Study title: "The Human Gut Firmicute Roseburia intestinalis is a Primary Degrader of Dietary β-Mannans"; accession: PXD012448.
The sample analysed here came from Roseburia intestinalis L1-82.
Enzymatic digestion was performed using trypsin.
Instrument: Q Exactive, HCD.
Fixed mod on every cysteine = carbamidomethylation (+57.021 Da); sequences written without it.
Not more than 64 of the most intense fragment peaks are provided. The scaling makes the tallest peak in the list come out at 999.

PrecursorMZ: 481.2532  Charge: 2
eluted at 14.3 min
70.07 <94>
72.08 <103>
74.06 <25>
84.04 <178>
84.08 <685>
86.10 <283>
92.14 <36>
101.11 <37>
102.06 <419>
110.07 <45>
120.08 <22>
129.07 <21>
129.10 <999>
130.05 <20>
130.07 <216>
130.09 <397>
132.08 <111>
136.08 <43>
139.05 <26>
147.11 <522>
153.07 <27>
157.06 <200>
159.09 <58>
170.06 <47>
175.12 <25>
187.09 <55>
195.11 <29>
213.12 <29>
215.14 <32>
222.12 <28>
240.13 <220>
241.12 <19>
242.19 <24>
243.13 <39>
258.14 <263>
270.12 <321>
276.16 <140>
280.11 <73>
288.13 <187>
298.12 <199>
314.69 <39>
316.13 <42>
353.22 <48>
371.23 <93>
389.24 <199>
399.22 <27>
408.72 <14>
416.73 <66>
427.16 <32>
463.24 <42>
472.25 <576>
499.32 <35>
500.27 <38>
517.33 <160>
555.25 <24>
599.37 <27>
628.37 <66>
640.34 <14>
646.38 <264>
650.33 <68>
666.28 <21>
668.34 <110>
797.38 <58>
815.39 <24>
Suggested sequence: EWEKLEK, 0.99
Chemical formula: C44H68N10O14
Calculated monoisotopic mass: 960.4916 Da
Cleavages seen: 6 of 6
Precursor neutral mass: 960.492 Da
Assignments:
* 129.10 = y1-H2O
* 84.08 = Imm-K-NH3
* 472.25 = precursor-H2O^2+
* 147.11 = y1
* 102.06 = a1
* 130.09 = y1-NH3
* 86.10 = Imm-L/I
* 646.38 = y5
* 258.14 = y2-H2O
* 298.12 = b2-H2O
* 389.24 = y3
* 288.13 = a2
* 84.04 = Imm-E-H2O
* 517.33 = y4
* 276.16 = y2
* 668.34 = b5-H2O
* 371.23 = y3-H2O
* 416.73 = y6^2+
* 628.37 = y5-H2O
* 159.09 = Imm-W
* 797.38 = b6-H2O
* 316.13 = b2
* 314.69 = y5-H2O^2+
* 243.13 = int LE
* 500.27 = int EKLE
* 101.11 = Imm-K
* 499.32 = y4-H2O
* 427.16 = b3-H2O
* 215.14 = int LE-CO
* 815.39 = b6
* 555.25 = b4-H2O
* 242.19 = int KL